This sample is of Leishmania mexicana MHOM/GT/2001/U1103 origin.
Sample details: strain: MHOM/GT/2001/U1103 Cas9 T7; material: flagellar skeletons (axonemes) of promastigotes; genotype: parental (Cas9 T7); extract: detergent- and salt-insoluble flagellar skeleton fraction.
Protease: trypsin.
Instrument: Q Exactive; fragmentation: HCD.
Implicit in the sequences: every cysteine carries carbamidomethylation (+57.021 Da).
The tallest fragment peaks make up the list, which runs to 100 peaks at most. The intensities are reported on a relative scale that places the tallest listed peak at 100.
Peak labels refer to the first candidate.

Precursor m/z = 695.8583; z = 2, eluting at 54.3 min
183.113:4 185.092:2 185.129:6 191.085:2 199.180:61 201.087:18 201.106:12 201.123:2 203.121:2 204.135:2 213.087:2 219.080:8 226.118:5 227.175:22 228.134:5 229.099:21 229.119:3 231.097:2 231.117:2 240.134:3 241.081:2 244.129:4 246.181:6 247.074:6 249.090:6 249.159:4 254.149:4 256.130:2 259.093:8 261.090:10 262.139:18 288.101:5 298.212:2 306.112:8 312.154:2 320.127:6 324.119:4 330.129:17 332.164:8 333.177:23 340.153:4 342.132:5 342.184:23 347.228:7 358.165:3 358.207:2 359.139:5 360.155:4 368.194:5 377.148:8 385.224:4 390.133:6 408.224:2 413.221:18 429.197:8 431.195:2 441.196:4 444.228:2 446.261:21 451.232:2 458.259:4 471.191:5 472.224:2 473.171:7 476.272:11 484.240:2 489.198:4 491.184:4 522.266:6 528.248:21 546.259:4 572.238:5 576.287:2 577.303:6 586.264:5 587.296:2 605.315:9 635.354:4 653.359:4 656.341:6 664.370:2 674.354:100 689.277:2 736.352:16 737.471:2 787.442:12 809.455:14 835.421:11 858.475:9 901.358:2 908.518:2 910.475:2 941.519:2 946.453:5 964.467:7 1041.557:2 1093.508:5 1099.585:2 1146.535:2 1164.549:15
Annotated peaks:
- 199.180: a_2
- 227.175: b_2
- 330.129: int. AEE
- 736.352: y_6
- 1164.549: y_10
- 835.421: y_7
- 476.272: y_4
- 605.315: y_5
- 429.197: int. AEEV
- 347.228: y_3
- 964.467: y_8
- 390.133: int. MEE
- 246.181: y_2
- 1093.508: y_9
- 946.453: y_8-H2O
- 458.259: y_4-H2O
- 489.198: int. EEVM
- 298.212: b_3
- 1146.535: y_10-H2O
- 587.296: y_5-H2O
Call: LIAEEVMEETVK, 0.99
Modified residues: none
Precursor mass error: -2.9 ppm
Share of listed intensity explained: 28%
Backbone bonds with an ion: 9 of 11
Organism: Leishmania mexicana